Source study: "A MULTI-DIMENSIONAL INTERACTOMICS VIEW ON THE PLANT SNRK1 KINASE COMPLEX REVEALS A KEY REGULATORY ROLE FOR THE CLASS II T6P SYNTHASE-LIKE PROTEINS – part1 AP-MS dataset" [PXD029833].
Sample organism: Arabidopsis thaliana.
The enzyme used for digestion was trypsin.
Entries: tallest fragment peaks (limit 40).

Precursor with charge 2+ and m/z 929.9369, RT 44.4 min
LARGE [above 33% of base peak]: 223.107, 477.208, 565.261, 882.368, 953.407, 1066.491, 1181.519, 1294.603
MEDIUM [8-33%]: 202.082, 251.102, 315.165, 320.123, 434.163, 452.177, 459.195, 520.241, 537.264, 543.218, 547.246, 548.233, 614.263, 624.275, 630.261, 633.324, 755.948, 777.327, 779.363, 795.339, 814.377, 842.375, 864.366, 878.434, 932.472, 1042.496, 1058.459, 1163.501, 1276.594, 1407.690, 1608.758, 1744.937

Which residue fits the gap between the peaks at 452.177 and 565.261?
A gap of 113.084 fits leucine or isoleucine (L/I), residue mass 113.084.

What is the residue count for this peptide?
Peptide length = 17 residues.

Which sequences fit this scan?
1) SYSNLLDLASGNFHSFS | 0.99

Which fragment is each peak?
477.208 (y4) | 624.275 (y5) | 795.339 (y7) | 882.368 (y8) | 953.407 (y9) | 1066.491 (y10) | 1181.519 (y11) | 1294.603 (y12) | 1407.690 (y13) | 1608.758 (y15) | 251.102 (b2) | 452.177 (b4) | 565.261 (b5) | 459.195 (y4-H2O) | 777.327 (y7-H2O) | 864.366 (y8-H2O) | 1163.501 (y11-H2O) | 1276.594 (y12-H2O) | 320.123 (b3-H2O) | 434.163 (b4-H2O) | 547.246 (b5-H2O) | 548.233 (b5-NH3) | 223.107 (a2) | 537.264 (a5) | 202.082 (SN internal) | 315.165 (SNL internal)

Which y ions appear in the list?
y4, y5, y7, y8, y9, y10, y11, y12, y13 and y15.